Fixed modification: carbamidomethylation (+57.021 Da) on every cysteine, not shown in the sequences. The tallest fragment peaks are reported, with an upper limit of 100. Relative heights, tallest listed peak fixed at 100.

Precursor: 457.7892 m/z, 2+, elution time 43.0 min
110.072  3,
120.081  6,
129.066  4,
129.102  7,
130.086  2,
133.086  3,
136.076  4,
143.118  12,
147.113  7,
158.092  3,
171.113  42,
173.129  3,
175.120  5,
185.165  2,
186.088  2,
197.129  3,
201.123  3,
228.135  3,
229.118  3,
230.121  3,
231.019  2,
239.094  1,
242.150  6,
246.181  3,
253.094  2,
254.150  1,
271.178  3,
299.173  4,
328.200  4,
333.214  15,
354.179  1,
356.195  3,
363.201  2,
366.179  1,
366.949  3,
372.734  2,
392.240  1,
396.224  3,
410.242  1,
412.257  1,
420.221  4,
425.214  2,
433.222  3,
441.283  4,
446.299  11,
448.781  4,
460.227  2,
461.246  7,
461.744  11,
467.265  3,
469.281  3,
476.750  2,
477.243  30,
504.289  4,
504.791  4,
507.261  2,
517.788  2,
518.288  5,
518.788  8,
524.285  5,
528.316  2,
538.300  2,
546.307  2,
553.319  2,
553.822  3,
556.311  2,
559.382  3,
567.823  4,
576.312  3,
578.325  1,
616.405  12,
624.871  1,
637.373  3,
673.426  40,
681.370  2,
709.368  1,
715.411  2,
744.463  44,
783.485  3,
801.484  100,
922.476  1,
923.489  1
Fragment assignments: 147.113: y1 +K; 246.181: y2 +V; 333.214: y3 +S; 446.299: y4 +L; 559.382: y5 +L; 616.405: y6 +G; 673.426: y7 +G; 744.463: y8 +A; 372.734: y8 2+; 801.484: y9 +G; 171.113: b2 +LG; 242.150: b3 +A; 299.173: b4 +G; 356.195: b5 +G; 469.281: b6 +L; 129.102: y1-H2O; 130.086: y1-NH3; 392.240: y9-H2O 2+; 143.118: a2; 271.178: a4; 328.200: a5; 441.283: a6; 448.781: precursor-H2O 2+; 129.066: int(GA); 173.129: int(LS-CO); 186.088: int(GAG); 201.123: int(LS); 228.135: int(GGL)
Leading candidate: LGAGGLLSVK - 99%
Modified residues: none
Monoisotopic mass: 913.5597 Da
Intensity explained: 66%
Bonds covered: 9 of 9
Source protein: Protein KRBA1 (KRBA1, A5PL33)
Species: Homo sapiens
Neutral mass: 913.564 Da

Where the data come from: Source species: Homo sapiens. The fragmentation method was HCD.